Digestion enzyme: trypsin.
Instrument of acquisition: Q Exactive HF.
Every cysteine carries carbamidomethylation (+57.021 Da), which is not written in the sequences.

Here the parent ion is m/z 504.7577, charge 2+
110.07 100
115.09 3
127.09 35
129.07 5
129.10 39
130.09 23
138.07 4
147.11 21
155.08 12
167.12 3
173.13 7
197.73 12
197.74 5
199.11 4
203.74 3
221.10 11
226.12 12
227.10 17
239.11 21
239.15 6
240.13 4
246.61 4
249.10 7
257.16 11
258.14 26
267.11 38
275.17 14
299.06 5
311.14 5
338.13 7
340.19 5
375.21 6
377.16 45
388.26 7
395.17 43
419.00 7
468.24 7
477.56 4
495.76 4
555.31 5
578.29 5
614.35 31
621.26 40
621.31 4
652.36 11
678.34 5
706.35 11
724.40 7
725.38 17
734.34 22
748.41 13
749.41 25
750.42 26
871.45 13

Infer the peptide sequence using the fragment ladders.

Precursor: m/z 504.7577; charge: 2+; neutral mass: 1007.501 Da.

y ions: C-terminus first, starting mass water plus a proton (19.018):
y1 147.11: +128.09 = K
y2 275.17: +128.06 = Q
y3 388.26: +113.09 = L/I
y5 614.35: +226.09 = a gap that fits E + P (order open)
y7 871.45: +257.10 = a gap that fits A + W, or C(+57.02) + P, or E + Q (order open)
Going from the last y ion to the whole peptide (MH+): 137.06 = H

b-ion series, N-terminus onward, starting at 1.007 (a proton):
b2 267.11: +266.10 = a gap that fits E + H (order open)
b3 395.17: +128.06 = Q
b5 621.26: +226.09 = a gap that fits E + P (order open)
b6 734.34: +113.08 = L/I
Whole peptide (MH+, less water) minus the last b ion: 256.16 = a gap that fits K + Q (order open)

The complement of y 871.45 lies 129.04 from b 267.11: E

Putting the steps together: HEQ[gap 226.09]LQK. This is not a full sequence. Leu and Ile weigh the same, so both are written L.

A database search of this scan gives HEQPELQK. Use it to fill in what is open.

Gap 226.09 -> PE (226.095)
Total: 1007.504 Da calculated, 1007.501 Da from the precursor.

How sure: confident
What each peak is: 110.07 -> imm(H) | 129.10 -> y1-H2O+ | 130.09 -> y1-NH3+ | 147.11 -> y1+ | 199.11 -> internal-PE-CO | 226.12 -> internal-QP | 227.10 -> internal-PE | 239.11 -> a2+ | 246.61 -> b4++ | 249.10 -> b2-H2O+ | 257.16 -> y2-H2O+ | 258.14 -> y2-NH3+ | 267.11 -> b2+ | 275.17 -> y2+ | 311.14 -> b5++ | 340.19 -> internal-PEL | 377.16 -> b3-H2O+ | 388.26 -> y3+ | 395.17 -> b3+ | 468.24 -> internal-QPEL | 495.76 -> precursor-H2O++ | 614.35 -> y5+ | 621.26 -> b5+ | 706.35 -> a6+ | 724.40 -> y6-H2O+ | 725.38 -> y6-NH3+ | 734.34 -> b6+ | 871.45 -> y7+